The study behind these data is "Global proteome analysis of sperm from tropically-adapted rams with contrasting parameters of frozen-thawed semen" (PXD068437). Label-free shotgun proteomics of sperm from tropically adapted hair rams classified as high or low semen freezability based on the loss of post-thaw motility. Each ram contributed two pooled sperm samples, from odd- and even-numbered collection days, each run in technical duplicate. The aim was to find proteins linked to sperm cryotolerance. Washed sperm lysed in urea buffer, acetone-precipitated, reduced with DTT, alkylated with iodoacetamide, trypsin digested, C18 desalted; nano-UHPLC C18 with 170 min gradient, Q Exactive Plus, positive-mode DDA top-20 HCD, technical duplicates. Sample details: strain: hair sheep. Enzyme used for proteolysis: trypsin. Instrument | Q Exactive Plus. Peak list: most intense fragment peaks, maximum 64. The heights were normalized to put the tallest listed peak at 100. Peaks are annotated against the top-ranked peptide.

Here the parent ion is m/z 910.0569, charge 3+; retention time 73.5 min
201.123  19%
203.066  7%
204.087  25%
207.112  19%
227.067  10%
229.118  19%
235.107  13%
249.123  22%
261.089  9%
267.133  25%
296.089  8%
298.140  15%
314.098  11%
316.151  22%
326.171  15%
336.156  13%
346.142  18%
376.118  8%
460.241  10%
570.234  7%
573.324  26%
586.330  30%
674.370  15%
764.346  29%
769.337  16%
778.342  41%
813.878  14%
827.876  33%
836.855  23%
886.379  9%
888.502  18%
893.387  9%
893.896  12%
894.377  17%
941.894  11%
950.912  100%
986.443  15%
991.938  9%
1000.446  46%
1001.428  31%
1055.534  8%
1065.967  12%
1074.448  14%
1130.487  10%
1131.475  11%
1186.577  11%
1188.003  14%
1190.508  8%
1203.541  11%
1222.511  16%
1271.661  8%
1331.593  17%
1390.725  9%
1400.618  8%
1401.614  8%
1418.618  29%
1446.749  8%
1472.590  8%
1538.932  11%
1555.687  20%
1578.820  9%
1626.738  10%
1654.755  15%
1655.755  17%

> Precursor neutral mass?
Applying (m/z − 1.00728) × 3 yields 2727.149 Da.

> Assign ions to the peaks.
201.12  a(2)
203.07  internal-DS
207.11  internal-SF-CO
229.12  b(2)
235.11  internal-SF
249.12  y(2)-H2O
261.09  internal-ME
267.13  y(2)
298.14  b(3)-H2O
316.15  b(3)
336.16  y(3)-H2O
346.14  internal-VMD
376.12  internal-MED
769.34  b(13)-H2O++
778.34  b(13)++
827.88  b(14)++
893.39  b(15)++
893.90  b(15)++ M+1
941.89  b(16)-H2O++
950.91  b(16)++
991.94  b(17)-NH3++
1000.45  b(17)++
1065.97  b(18)++
1130.49  b(19)++
1188.00  b(20)++
1203.54  b(10)
1222.51  b(21)-H2O++
1331.59  b(11)
1400.62  b(12)-H2O
1401.61  b(12)-NH3
1418.62  b(12)
1555.69  b(13)
1654.76  b(14)
1655.76  b(14) M+1

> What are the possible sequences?
IDSLMENDREQSHVMDVMEDSFT (very strong, 99%)